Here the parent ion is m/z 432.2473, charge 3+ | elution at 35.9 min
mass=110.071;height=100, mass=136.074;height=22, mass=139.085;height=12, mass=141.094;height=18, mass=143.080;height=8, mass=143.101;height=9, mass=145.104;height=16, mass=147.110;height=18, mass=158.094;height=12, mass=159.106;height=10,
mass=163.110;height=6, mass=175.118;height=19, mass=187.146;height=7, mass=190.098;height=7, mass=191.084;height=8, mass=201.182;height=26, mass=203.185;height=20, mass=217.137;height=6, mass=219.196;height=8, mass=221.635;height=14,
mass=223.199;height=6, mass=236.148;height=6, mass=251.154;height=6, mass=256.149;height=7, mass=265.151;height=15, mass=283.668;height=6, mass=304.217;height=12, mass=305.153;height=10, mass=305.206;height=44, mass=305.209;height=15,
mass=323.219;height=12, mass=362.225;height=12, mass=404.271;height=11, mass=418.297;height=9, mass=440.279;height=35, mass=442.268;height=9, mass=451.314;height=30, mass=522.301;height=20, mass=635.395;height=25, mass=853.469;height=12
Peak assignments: 175.12 y1 +R, 522.30 y4 +TVF, 635.40 y5 +L, 853.47 y7 +SM, 442.27 b1 +(itraq8)-H, 221.64 b1^2+, 265.15 b2^2+ +S, 158.09 y1-17, 305.15 y2-17, 256.15 b2-18^2+, 110.07 imm(H), 305.21 tag ion
Sequence: (itraq8)-HSMLTVFR (confident)
Modified residues: an iTRAQ 8-plex tag on the N-terminus
Theoretical neutral mass: 1293.7170 Da
Precursor error: +2.3 ppm
Explained intensity: 40%
Backbone bonds with an ion: 5 of 7
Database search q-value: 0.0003
Species: Homo sapiens

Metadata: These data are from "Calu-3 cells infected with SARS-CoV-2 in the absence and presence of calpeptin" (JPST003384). Sample species: Homo sapiens. The sample: strain: Calu-3; material: cells. Proteins were subjected to digestion with trypsin. Instrument used: TripleTOF 5600.